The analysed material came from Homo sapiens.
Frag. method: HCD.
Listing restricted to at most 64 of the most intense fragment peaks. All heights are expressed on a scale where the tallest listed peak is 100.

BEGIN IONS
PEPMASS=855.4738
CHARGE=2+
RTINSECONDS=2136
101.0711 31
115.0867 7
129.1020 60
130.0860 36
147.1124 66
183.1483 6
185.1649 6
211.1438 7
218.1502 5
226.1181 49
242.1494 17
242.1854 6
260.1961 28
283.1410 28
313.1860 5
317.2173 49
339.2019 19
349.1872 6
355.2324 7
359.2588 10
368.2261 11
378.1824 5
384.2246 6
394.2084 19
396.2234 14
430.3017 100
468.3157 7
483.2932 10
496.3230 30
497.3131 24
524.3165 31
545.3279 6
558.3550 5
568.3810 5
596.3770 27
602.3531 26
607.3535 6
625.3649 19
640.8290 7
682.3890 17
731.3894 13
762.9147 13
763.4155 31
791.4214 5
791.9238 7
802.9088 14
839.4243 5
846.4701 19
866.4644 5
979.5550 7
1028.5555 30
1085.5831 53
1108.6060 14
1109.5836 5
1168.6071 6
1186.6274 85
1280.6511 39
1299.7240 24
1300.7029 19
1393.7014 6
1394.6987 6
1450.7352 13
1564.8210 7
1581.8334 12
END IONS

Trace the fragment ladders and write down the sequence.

The precursor m/z of 855.4738 at charge 2+ translates to a neutral mass of 1708.933 Da.

y ladder (C-terminus first), start = water + proton (19.018):
y1 147.1124: +128.0946 = K
y2 260.1961: +113.0837 = L/I
y3 317.2173: +57.0212 = G
y4 430.3017: +113.0844 = L/I
y5 545.3279: +115.0262 = D
y6 602.3531: +57.0252 = G
y7 731.3894: +129.0363 = E
y? 1028.5555: +297.1661 = an unresolved gap
y? 1085.5831: +57.0276 = G
y? 1186.6274: +101.0443 = T
y? 1299.7240: +113.0966 = L/I
Subtracting the last y ion from MH+: 410.22 = an unresolved gap

With a proton (1.007) as the starting point, the b ladder from the N-terminus reads:
b? 524.3165: +523.3092 = an unresolved gap
b? 625.3649: +101.0484 = T
b? 682.3890: +57.0241 = G
b? 866.4644: +184.0754 = a gap that fits P + S (order open)
b? 979.5550: +113.0906 = L/I
b? 1108.6060: +129.0510 = E
b? 1280.6511: +172.0451 = a gap that fits D + G (order open)

Result: [410.22 Da]LTG[184.0754 Da]LEGDLGLK, incomplete where a mass is shown. L stands for leucine or isoleucine, which have the same mass.

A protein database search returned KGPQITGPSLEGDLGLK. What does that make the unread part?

Gap 410.22 -> KGPQ (410.228)
Gap 184.0754 -> PS (184.085)
Total: 1708.936 Da calculated, 1708.933 Da from the precursor.

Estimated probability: 99%
Matched peaks: 101.07 imm(Q), 129.10 y1-18, 130.09 y1-17, 147.11 y1, 226.12 internal-PQ, 242.15 internal-QI, 242.19 y2-18, 260.20 y2, 283.14 internal-GPQ, 317.22 y3, 339.20 internal-PQI, 394.21 b4-17, 396.22 internal-GPQI, 430.30 y4, 496.32 a5, 524.32 b5, 545.33 y5, 602.35 y6, 607.35 b6-18, 625.36 b6, 640.83 b13^2, 682.39 b7, 731.39 y7, 762.91 y15^2, 791.42 y16^2, 791.92 y16^2 isotope, 846.47 p-18^2, 866.46 b9, 979.56 b10, 1028.56 y10, 1085.58 y11, 1108.61 b11, 1168.61 y12-18, 1186.63 y12, 1280.65 b13, 1299.72 y13, 1450.74 b15, 1564.82 y16-17, 1581.83 y16